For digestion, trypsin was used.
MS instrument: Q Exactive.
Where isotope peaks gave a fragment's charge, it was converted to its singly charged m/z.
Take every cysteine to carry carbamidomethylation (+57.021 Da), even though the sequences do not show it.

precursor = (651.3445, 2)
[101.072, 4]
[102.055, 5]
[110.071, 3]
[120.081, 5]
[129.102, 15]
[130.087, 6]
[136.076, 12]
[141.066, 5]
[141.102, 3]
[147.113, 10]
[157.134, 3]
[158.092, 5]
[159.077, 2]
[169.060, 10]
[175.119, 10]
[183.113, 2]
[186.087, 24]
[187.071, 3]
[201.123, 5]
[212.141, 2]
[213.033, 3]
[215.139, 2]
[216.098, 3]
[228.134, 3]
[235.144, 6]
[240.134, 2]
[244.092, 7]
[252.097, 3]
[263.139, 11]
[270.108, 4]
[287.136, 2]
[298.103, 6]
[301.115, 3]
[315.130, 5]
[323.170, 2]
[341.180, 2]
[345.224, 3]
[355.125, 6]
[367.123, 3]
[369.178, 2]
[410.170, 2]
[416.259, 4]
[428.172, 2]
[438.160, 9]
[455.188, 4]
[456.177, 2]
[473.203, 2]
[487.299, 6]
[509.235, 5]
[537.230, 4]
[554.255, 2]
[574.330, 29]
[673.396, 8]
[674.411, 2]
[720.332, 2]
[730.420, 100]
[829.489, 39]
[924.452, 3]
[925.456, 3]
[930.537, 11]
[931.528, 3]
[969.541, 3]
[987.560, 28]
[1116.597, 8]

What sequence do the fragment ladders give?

The neutral mass of the precursor (m/z 651.3445, 2+) is 1300.674 Da.

The y ladder begins at 19.018 (water plus a proton) and is read from the C-terminus:
y1 175.119: +156.101 = R
y3 345.224: +170.105 = a gap that fits A + V, or G + L/I (order open)
y4 416.259: +71.035 = A
y5 487.299: +71.040 = A
y6 574.330: +87.031 = S
y7 673.396: +99.066 = V
y8 730.420: +57.024 = G
y9 829.489: +99.069 = V
y10 930.537: +101.048 = T
y11 987.560: +57.023 = G
y12 1116.597: +129.037 = E
Going from the last y ion to the whole peptide (MH+): 185.08 = a gap that fits A + N, or G + Q (order open)

The b series is read from the N-terminus and starts from a proton (1.007):
b2 186.087: +185.080 = a gap that fits A + N, or G + Q (order open)
b3 315.130: +129.043 = E
b5 473.203: +158.073 = a gap that fits A + S, or G + T (order open)

What the steps support is {185.080}EGTVGVSAA{170.105}R; they leave the rest open.

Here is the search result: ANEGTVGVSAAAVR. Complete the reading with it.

185.080 = AN (calculated 185.080)
170.105 = AV (calculated 170.106)
Its calculated mass is 1300.674 Da, and the precursor gives 1300.674.

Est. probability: 0.99
Fragment matches:
E immonium 102.055
int GT-H2O 141.066
a2 158.092
int GT 159.077
b2-NH3 169.060
y1 175.119
int TV-H2O 183.113
b2 186.087
int EG 187.071
int TV 201.123
int NE-CO 216.098
int NE 244.092
a3 287.136
b3-NH3 298.103
int NEG 301.115
b3 315.130
y3 345.224
b4-NH3 355.125
y4 416.259
b5-H2O 455.188
b5-NH3 456.177
b5 473.203
y5 487.299
b6-H2O 554.255
y6 574.330
y7 673.396
y8 730.420
y9 829.489
y10 930.537
y11-H2O 969.541
y11 987.560
y12 1116.597